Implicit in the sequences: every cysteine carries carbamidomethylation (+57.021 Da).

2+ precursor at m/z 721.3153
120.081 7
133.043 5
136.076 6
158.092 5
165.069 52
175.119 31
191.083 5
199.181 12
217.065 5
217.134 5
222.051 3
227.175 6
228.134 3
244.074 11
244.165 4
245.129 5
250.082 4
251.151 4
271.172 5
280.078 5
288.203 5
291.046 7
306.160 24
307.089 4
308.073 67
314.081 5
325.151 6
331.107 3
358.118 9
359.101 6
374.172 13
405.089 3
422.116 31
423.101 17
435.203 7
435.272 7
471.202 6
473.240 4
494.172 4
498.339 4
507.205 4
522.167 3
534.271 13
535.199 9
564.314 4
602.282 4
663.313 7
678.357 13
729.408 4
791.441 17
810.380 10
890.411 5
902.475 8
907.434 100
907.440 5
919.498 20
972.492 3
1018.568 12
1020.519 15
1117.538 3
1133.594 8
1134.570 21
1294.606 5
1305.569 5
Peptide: M[Oxidation]CNLPFEVEMR
Confidence: 0.99
Modifications: oxidation on M1
Formula: C60H96N16O19S3
Calculated monoisotopic mass: 1440.6200 Da
Intensity explained: 60%
Cleavages seen: 9 of 10
Stretches of unproven order: M1-C2
Annotation: 175.119 y1, 306.160 y2, 435.203 y3, 534.271 y4, 663.313 y5, 810.380 y6, 907.434 y7, 1020.519 y8, 1134.570 y9, 308.073 b2, 422.116 b3, 535.199 b4, 158.092 y1-NH3, 890.411 y7-NH3, 1117.538 y9-NH3, 244.074 b2-CH4SO, 358.118 b3-CH4SO, 405.089 b3-NH3, 471.202 b4-CH4SO, 280.078 a2, 507.205 a4, 217.134 internal-PF-CO, 228.134 internal-NL, 245.129 internal-PF, 374.172 internal-PFE, 473.240 internal-PFEV, 602.282 internal-PFEVE, 120.081 F immonium, 133.043 C(cam) immonium

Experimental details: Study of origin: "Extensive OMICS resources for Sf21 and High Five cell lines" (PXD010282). The study covers Spodoptera frugiperda and Trichoplusia ni. The sample: strain: Sf21; material: cells; extract: tryptic peptides, high pH reversed-phase prefractionated; method: MaxQuant Andromeda peak list, HCD FTMS. Digestion protease: trypsin. Charge deconvolution was applied to those fragments whose charge was readable.